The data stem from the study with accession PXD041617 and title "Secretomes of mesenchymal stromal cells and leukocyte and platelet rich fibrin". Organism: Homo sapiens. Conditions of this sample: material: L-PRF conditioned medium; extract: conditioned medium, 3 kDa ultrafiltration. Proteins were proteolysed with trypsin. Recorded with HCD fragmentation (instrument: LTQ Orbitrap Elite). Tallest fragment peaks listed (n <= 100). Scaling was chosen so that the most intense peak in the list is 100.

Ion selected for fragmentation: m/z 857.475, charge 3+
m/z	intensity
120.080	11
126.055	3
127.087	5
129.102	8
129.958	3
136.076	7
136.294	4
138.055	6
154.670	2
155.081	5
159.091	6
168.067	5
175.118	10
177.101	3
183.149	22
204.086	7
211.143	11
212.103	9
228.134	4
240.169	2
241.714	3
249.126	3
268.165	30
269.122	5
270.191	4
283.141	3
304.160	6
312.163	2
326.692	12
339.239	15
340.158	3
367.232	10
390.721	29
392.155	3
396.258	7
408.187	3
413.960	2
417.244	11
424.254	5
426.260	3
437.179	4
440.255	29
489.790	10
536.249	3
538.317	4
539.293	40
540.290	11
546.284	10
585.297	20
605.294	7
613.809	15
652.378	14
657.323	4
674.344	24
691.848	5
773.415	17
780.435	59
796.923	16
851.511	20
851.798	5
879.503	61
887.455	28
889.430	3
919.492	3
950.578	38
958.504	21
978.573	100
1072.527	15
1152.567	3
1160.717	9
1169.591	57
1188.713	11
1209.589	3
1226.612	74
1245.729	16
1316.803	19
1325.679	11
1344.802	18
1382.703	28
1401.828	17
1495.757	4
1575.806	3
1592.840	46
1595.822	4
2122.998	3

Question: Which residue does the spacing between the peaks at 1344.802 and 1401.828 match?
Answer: It works out to 57.026, which fits glycine (G) (residue mass 57.021).

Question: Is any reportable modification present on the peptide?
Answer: No, nothing to report.

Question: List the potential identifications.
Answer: RLPGDIQVVPIGVGPNANVQELER
Confidence: very strong

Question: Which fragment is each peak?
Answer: b2-NH3++ = 127.087 | int(PG) = 155.081 | y1+ = 175.118 | int(LP-CO) = 183.149 | int(LP) = 211.143 | int(PN) = 212.103 | int(QV) = 228.134 | int(LPG) = 268.165 | int(GPN) = 269.122 | b2+ = 270.191 | int(PNA) = 283.141 | y2+ = 304.160 | b6++ = 326.692 | int(VPIG) = 367.232 | b7++ = 390.721 | y3+ = 417.244 | int(QVVP) = 424.254 | b8++ = 440.255 | b9++ = 489.790 | b10++ = 538.317 | b5+ = 539.293 | y4+ = 546.284 | y10++ = 585.297 | y11-NH3++ = 605.294 | y11++ = 613.809 | b6+ = 652.378 | y5-NH3+ = 657.323 | y5+ = 674.344 | y13++ = 691.848 | y6+ = 773.415 | b7+ = 780.435 | y15++ = 796.923 | a8+ = 851.511 | p-NH3+++ = 851.798 | b8+ = 879.503 | y7+ = 887.455 | a9+ = 950.578 | y8+ = 958.504 | b9+ = 978.573 | y9+ = 1072.527 | y10-NH3+ = 1152.567 | a11+ = 1160.717 | y10+ = 1169.591 | b11+ = 1188.713 | y11-NH3+ = 1209.589 | y11+ = 1226.612 | b12+ = 1245.729 | a13+ = 1316.803 | y12+ = 1325.679 | b13+ = 1344.802 | y13+ = 1382.703 | b14+ = 1401.828 | y15-NH3+ = 1575.806 | y15+ = 1592.840

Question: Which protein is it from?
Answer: von Willebrand factor (VWF, P04275), residues 1618 to 1641.